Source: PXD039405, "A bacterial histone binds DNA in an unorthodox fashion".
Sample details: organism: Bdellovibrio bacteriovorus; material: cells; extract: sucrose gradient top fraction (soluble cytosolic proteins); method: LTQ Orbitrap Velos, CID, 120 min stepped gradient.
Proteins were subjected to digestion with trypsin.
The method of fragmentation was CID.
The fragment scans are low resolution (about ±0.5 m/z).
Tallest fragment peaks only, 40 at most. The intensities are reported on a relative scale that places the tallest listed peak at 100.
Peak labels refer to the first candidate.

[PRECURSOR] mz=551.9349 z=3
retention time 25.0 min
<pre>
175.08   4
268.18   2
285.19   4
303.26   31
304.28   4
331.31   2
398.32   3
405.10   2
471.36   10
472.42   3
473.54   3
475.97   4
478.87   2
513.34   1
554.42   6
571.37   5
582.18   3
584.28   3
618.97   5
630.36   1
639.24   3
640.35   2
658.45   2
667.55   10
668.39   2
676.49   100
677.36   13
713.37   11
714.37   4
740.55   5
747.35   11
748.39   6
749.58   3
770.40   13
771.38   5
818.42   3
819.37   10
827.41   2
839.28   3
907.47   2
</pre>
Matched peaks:
175.08	y_1
303.26	y_2
747.35	y_6
471.36	y_8²⁺
571.37	y_10²⁺
398.32	b_4
513.34	b_5
584.28	b_6
713.37	b_7
770.40	b_8
907.47	b_9
554.42	b_11²⁺
618.97	b_12²⁺
676.49	b_13²⁺
285.19	y_2-H2O
667.55	b_13-H2O²⁺
714.37	b_7 isotope
748.39	y_6 isotope
771.38	b_8 isotope
What it could be: {"RAVADAEGHAEEDKR": "firm, 99%"}
Molecular formula: C66H108N24O26; Error: -2.3 ppm; Share of listed intensity explained: 77%; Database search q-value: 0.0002; Source protein: Chaperone protein DnaK (dnaK, Q6MNF8); Residues the ladder does not order: R1-A4, A10-E11